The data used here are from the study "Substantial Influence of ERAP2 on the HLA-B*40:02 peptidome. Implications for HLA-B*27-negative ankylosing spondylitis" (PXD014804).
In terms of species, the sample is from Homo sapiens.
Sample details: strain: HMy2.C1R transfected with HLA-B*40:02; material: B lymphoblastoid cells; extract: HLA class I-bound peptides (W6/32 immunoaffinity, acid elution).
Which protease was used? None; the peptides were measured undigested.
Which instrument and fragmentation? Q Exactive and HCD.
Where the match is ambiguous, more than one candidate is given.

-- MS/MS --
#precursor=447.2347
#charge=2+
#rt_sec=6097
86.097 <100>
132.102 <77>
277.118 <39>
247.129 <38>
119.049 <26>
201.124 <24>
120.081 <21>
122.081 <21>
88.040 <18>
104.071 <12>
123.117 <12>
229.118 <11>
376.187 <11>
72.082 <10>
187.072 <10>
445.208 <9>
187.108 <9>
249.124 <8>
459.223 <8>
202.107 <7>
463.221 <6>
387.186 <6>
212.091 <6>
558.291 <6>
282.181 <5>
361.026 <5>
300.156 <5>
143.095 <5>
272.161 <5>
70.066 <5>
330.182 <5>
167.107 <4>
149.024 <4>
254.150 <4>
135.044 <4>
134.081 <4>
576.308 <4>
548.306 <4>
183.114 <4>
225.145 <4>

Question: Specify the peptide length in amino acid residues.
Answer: The peptide has 8 residues.

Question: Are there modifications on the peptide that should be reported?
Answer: The answer is no.

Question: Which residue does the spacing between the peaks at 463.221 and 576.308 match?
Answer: Spacing 113.087 -> leucine or isoleucine (L/I), residue mass 113.084.

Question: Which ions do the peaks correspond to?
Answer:
immonium V: 72.082
immonium L/I: 86.097
immonium D: 88.040
immonium F: 120.081
y1: 132.102
int(SL-H2O): 183.114
int(AD): 187.072
int(VS): 187.108
int(SL): 201.124
y2-H2O: 229.118
y2: 247.129
a2: 249.124
int(SLA-H2O): 254.150
int(SLA): 272.161
b2: 277.118
y3-H2O: 300.156
b3: 376.187
int(SLAD): 387.186
b4-H2O: 445.208
b4: 463.221
a5: 548.306
b5-H2O: 558.291
b5: 576.308

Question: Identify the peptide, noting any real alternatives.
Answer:
1. FEVSLADL 99%

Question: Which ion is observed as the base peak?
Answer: At m/z 86.097 the ion is immonium L/I, which denotes the immonium ion of leucine or isoleucine.